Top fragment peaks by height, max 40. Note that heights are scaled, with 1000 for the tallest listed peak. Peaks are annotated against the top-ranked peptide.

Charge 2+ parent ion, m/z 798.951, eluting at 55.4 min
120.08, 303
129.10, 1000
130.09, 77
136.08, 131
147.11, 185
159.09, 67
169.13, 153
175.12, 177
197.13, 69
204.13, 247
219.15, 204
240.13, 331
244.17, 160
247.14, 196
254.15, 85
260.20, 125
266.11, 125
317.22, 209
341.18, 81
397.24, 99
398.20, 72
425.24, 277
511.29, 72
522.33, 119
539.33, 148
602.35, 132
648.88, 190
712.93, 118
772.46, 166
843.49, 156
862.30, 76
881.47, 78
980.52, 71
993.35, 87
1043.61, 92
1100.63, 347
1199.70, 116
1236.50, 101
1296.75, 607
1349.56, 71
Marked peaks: 129.10 [y1-H2O], 130.09 [y1-NH3], 147.11 [y1], 204.13 [y2], 254.15 [int. PVG], 317.22 [y3], 341.18 [int. PVGS], 398.20 [b3], 602.35 [y6], 648.88 [y14^2+], 712.93 [y15^2+], 772.46 [y8], 843.49 [y9], 1043.61 [y11], 1100.63 [y12], 1199.70 [y13], 1296.75 [y14]
Best match: [Carbamyl]-EKPVGSLAGIGEVLGK, 99%
PTMs: carbamylation on the N-terminus
Monoisotopic mass: 1595.8883 Da
Share of listed intensity explained: 54%
Cleavages seen: 11 of 15
Species: Homo sapiens
Observed mass: 1595.887 Da
Order not fixed by the main ion series: S6-L7, G9-I10, G11-V13

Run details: The origin of the sample is Homo sapiens. Sample conditions: clinical group: histologically normal; time: adult; material: natural killer cells; extract: basic reversed-phase peptide fractionation; method: basic reversed-phase fractionation, LTQ Orbitrap Elite; fraction: 01. Acquired with HCD fragmentation.